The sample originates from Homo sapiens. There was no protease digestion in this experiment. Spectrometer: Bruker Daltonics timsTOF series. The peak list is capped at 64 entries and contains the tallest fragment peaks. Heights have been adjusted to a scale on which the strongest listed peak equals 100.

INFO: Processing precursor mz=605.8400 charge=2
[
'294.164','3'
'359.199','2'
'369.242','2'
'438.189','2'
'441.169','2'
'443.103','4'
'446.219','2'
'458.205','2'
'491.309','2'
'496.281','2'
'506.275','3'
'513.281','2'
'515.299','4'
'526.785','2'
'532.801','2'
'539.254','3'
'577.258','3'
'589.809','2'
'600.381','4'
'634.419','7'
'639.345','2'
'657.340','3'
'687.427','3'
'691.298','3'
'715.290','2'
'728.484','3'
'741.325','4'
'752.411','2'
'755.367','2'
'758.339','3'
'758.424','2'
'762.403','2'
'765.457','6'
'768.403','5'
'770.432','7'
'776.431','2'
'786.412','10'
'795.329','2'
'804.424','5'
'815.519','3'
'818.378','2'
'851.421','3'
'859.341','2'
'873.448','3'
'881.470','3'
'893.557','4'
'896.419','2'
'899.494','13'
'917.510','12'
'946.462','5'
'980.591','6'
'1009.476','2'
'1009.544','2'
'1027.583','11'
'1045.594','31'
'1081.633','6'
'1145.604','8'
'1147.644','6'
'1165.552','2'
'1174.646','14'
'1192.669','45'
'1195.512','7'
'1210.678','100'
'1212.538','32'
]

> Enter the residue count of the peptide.
Its length is 10 residues.

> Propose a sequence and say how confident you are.
ETSKMKVLKF
Reliability: very strong, 99%

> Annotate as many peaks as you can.
446.219 -> b4; 532.801 -> y9-NH3 2+; 577.258 -> b5; 634.419 -> y5; 765.457 -> y6; 776.431 -> a7; 786.412 -> b7-H2O; 804.424 -> b7; 893.557 -> y7; 899.494 -> b8-H2O; 917.510 -> b8; 980.591 -> y8; 1027.583 -> b9-H2O; 1045.594 -> b9; 1081.633 -> y9; 1210.678 -> prec

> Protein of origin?
Non-structural maintenance of chromosomes element 3 homolog (NSMCE3, Q96MG7), residues 257 to 266 (other genes whose proteins hold it: 2).

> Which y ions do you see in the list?
y5, y6, y7, y8 and y9.